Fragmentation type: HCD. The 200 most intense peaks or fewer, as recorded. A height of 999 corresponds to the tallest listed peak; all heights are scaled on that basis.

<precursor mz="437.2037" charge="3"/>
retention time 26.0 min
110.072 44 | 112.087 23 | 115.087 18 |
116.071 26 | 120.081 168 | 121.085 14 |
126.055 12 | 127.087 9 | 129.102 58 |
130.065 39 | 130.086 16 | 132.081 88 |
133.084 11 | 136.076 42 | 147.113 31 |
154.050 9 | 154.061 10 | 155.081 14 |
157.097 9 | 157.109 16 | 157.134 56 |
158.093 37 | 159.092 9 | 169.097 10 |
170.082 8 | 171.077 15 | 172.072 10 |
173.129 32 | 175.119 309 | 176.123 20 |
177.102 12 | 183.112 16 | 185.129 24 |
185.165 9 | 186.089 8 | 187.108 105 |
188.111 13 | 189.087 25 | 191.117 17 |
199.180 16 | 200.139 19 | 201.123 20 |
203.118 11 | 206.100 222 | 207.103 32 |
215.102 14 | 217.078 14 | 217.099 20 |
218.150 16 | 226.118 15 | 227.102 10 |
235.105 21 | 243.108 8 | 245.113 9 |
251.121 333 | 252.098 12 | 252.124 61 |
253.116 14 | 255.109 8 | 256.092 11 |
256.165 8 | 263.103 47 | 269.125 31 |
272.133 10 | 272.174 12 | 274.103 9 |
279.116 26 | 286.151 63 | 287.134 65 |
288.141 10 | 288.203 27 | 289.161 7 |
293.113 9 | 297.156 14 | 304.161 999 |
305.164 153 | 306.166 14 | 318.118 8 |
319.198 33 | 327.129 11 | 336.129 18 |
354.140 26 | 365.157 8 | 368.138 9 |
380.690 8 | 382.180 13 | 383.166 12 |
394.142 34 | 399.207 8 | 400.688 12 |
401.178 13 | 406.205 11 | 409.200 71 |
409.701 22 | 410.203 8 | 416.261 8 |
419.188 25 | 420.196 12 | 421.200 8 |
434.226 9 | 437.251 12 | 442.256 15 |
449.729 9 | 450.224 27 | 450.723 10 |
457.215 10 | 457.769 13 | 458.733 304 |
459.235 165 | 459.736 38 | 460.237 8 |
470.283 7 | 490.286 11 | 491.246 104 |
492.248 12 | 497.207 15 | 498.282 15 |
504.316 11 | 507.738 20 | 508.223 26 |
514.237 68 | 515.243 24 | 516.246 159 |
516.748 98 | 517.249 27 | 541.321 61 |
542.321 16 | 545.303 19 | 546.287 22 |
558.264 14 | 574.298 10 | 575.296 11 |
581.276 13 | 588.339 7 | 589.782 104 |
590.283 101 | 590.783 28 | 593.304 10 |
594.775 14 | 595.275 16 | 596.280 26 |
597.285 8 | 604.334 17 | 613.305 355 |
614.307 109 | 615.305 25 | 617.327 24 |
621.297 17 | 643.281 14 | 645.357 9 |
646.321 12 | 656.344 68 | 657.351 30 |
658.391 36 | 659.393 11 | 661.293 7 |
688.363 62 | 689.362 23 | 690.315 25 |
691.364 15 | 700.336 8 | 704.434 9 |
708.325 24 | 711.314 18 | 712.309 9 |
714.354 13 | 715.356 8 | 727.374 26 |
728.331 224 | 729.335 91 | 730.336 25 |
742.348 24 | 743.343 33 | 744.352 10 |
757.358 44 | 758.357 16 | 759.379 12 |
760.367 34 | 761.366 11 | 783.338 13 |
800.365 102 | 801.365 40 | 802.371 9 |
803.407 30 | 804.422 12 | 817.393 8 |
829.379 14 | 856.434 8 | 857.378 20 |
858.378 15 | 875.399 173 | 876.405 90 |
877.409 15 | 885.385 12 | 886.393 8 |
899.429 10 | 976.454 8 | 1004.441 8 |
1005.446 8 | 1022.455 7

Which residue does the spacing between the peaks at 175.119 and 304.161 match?
The difference is 129.042, which corresponds to glutamate (E), residue mass 129.043.

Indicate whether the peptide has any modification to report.
No, nothing to report.

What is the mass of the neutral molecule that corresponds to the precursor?
The m/z less the proton mass (1.00728), all multiplied by 3, is 1308.589 Da.

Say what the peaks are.
y1+: 175.12
y2+: 304.16
y3+: 419.19
y6+: 760.37
y6++: 380.69
y7+: 817.39
y7++: 409.20
y8++: 458.73
y9++: 516.25
y10++: 589.78
b2+: 279.12
b3+: 394.14
y1-H2O+: 157.11
y1-NH3+: 158.09
y2-H2O+: 286.15
y2-NH3+: 287.13
y3-H2O+: 401.18
y4-NH3+: 558.26
y6-NH3+: 743.34
y7-NH3+: 800.37
y7-NH3++: 400.69
y8-NH3+: 899.43
y8-H2O++: 449.73
y8-NH3++: 450.22
y9-NH3++: 507.74
a2+: 251.12
internal-VG-CO: 129.10
internal-VG: 157.10
internal-GQ: 186.09
internal-DV-CO: 187.11
internal-DV: 215.10
internal-GGQ: 243.11
internal-FD: 263.10
internal-RD: 272.13
internal-GGQR: 399.21
internal-GQRD: 457.22
imm R-NH3: 112.09
imm F: 120.08
imm F iso1: 121.09
y1+ iso1: 176.12
internal-DV-CO iso1: 188.11
a2+ iso1: 252.12
y2+ iso1: 305.16
y2+ iso2: 306.17
y7++ iso1: 409.70
y7++ iso2: 410.20
y3+ iso1: 420.20
y8-NH3++ iso1: 450.72
y8++ iso1: 459.24
y8++ iso2: 459.74
y8++ iso3: 460.24
y9++ iso1: 516.75
y9++ iso2: 517.25
y10++ iso1: 590.28
y10++ iso2: 590.78
y6-NH3+ iso1: 744.35
y6+ iso1: 761.37
y7-NH3+ iso1: 801.37
y7-NH3+ iso2: 802.37

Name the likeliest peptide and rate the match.
MFDVGGQRDER (99%)